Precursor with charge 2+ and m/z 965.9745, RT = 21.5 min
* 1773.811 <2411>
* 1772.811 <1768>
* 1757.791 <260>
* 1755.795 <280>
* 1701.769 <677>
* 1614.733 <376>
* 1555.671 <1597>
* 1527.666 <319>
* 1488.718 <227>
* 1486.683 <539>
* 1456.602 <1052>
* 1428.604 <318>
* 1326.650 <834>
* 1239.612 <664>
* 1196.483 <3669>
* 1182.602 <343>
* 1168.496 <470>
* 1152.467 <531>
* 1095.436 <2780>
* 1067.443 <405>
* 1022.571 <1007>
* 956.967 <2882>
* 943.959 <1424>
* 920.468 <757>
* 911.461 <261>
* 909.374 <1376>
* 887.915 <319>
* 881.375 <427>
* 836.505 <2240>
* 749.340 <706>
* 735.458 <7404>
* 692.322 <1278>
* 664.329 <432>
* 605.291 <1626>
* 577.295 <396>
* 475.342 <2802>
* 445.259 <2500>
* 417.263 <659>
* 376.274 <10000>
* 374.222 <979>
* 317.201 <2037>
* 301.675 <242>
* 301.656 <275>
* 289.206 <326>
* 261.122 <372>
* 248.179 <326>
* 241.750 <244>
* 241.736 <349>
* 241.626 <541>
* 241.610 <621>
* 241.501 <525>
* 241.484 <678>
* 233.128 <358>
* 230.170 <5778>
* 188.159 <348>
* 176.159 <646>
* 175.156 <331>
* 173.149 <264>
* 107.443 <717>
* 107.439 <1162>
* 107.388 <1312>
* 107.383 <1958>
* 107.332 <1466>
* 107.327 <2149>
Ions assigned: [(376.274, "y1"), (475.342, "y2"), (735.458, "y4"), (836.505, "y5"), (1022.571, "y7"), (1182.602, "y8"), (1239.612, "y9"), (1326.650, "y10"), (1486.683, "y11"), (1614.733, "y13"), (317.201, "b1"), (374.222, "b2"), (445.259, "b3"), (605.291, "b4"), (692.322, "b5"), (749.340, "b6"), (909.374, "b7"), (1095.436, "b9"), (1196.483, "b10"), (1456.602, "b12"), (1555.671, "b13"), (289.206, "a1"), (417.263, "a3"), (577.295, "a4"), (664.329, "a5"), (881.375, "a7"), (1067.443, "a9"), (1168.496, "a10"), (1428.604, "a12"), (1527.666, "a13"), (956.967, "prec-H2O(2+)"), (233.128, "internal PY-CO"), (261.122, "internal PY"), (230.170, "cleaved tag")]
Sequence: [TMT6plex]-SGAC[Carbamidomethyl]SGC[Carbamidomethyl]GETPYVK[TMT6plex]
Match confidence: 99%
Mass error: +0.7 ppm; Source protein: Pyruvate:ferredoxin oxidoreductase (nifJ, A0ABX6NC80); Location: 806-819; Cleavage: one end was not made by the enzyme; Stretches of unproven order: G8-E9, P11-Y12

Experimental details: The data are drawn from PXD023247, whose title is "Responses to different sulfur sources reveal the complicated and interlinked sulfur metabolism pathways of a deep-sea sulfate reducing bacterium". Sample: Oceanidesulfovibrio marinus. A sulfate-reducing bacterium isolated from deep-sea cold seep sediment was grown in sulfate-reducing medium with different added sulfur sources (sulfate, thiosulfate, sulfite, sulfide) or incubated in situ at a cold seep versus the laboratory, and its proteome was compared by TMT-labelled quantitative proteomics. The runs are high-pH reverse-phase fractions of a pooled TMT-labelled peptide mixture. Sample details: run type: fraction series; strain: CS1; material: cells. The protease here was trypsin. Which instrument and fragmentation? Q Exactive Plus and HCD.